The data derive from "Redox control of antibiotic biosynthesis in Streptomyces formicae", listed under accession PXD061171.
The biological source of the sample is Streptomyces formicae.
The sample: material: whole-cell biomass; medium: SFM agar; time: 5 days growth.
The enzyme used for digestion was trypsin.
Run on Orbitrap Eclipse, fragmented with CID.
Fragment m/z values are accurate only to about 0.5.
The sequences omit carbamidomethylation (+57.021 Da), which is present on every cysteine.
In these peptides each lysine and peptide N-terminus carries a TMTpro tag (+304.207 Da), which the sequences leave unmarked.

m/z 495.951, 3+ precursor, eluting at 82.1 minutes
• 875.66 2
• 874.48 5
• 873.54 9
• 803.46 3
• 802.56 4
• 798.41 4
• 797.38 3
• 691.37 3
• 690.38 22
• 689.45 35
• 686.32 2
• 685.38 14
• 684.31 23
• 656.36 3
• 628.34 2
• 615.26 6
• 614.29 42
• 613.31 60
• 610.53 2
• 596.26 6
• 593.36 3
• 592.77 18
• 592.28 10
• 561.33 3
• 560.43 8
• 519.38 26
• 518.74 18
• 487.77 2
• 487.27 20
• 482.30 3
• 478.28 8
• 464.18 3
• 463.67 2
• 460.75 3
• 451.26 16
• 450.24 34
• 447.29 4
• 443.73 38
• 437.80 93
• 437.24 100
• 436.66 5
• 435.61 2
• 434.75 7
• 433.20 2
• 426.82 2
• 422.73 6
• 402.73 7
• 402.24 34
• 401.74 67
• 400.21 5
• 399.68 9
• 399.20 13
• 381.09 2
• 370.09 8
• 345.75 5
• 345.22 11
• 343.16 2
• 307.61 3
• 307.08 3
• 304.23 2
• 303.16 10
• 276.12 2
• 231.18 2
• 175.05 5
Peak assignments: 175.05 (y1 +R), 303.16 (y2 +Q), 450.24 (y3 +F), 613.31 (y4 +Y), 684.31 (y5 +A), 797.38 (y6 +L), 399.20 (y6^2+), 447.29 (b2 +AA), 560.43 (b3 +L), 689.45 (b4 +E), 345.22 (b4^2+), 802.56 (b5 +L), 401.74 (b5^2+), 873.54 (b6 +A), 437.24 (b6^2+), 518.74 (b7^2+ +Y), 592.77 (b8^2+ +F), 656.36 (b9^2+ +Q), 433.20 (y3-NH3), 596.26 (y4-NH3), 561.33 (b3 isotope), 874.48 (b6 isotope)
Peptide matches:
1) AALELAYFQR [almost certain, 99%]
Modified residues: only the fixed ones | Formula: C63[13C]7H109N15[15N]2O18 | Calculated mass: 1484.8312 Da | Explained intensity: 50% | Backbone bonds with an ion: 8 of 9 | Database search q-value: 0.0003 | Protein match: RNA polymerase sigma-70 region 2 domain-containing protein (KY5_3553, A0A291QA43) | Organism: Streptomyces formicae | Neutral mass: 1484.831 Da